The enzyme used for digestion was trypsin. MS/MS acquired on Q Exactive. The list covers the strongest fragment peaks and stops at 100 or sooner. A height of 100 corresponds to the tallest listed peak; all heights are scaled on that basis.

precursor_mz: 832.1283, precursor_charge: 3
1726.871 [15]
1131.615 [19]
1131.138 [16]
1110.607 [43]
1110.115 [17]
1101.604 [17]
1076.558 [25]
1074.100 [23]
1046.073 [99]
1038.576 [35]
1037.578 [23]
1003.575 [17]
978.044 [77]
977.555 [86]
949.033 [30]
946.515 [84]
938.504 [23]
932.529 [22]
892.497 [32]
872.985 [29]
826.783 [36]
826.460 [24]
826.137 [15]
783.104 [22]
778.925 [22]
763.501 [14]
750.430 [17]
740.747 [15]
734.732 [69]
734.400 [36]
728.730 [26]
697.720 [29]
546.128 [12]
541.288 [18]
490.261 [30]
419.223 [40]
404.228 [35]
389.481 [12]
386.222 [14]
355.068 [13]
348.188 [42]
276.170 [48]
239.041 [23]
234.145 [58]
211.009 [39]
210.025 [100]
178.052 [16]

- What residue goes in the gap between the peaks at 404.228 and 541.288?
  The separation is 137.060, consistent with histidine (H) at residue mass 137.059.

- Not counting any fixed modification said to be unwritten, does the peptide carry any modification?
  None.

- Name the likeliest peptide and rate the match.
  FKQHGIQVGPVRAPATGFIAANSK
Certainty: 99%

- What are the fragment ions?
  - 234.145: y2
- 348.188: y3
- 419.223: y4
- 490.261: y5
- 1076.558: y11
- 750.430: y15++
- 778.925: y16++
- 892.497: y18++
- 949.033: y19++
- 977.555: y20++
- 1046.073: y21++
- 697.720: y21+++
- 1110.115: y22++
- 783.104: y23+++
- 276.170: b2
- 404.228: b3
- 541.288: b4
- 872.985: b17++
- 946.515: b18++
- 1038.576: b20++
- 1074.100: b21++
- 1101.604: y22-NH3++
- 386.222: b3-H2O
- 826.460: prec-NH3+++
- 1110.607: y22++ isotope